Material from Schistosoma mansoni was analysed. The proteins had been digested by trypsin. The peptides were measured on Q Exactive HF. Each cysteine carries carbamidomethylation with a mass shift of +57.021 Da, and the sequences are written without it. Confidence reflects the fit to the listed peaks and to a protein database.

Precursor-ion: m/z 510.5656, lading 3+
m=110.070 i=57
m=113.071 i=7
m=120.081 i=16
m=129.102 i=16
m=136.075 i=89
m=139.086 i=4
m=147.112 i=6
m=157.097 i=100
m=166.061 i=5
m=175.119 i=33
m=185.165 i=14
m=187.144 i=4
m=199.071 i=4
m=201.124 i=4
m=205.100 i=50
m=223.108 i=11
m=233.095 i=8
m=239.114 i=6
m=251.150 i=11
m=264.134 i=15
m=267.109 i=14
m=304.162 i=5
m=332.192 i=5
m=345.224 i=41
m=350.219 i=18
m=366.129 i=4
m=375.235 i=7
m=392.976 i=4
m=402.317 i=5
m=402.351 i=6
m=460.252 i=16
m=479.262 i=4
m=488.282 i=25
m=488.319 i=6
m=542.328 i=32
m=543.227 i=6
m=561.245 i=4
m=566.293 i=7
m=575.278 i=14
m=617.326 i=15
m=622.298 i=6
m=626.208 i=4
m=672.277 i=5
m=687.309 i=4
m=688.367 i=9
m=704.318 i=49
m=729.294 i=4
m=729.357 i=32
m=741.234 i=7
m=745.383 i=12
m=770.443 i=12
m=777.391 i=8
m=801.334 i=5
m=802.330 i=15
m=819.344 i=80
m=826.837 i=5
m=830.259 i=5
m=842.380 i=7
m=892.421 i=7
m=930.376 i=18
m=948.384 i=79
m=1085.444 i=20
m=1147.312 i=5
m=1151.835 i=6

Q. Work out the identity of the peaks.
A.
mz,ion
175.119,y1+
345.224,y3+
460.252,y4+
575.278,y5+
704.318,y6+
819.344,y7+
948.384,y8+
1085.444,y9+
543.227,y9++
233.095,b2+
801.334,y7-H2O+
802.330,y7-NH3+
930.376,y8-H2O+
205.100,a2+
239.114,int. HE-CO
251.150,int. IH
267.109,int. HE
350.219,int. VIH
479.262,int. VIHE
110.070,immonium H

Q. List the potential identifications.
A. TMVIHEN(+0.98)EDDLGR - confident

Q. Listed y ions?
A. y1, y3, y4, y5, y6, y7, y8 and y9.

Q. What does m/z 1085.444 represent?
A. The peak at m/z 1085.444 belongs to y9+, i.e. the last 9 residues (HENEDDLGR), charge 1+.

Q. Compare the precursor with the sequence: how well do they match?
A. The error is -5.1 ppm, given a calculated m/z of 510.5682.

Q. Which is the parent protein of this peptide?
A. Superoxide dismutase [Cu-Zn] (SOD, Q01137), residues 115 to 127 (not unique: other genes encoding it, 2).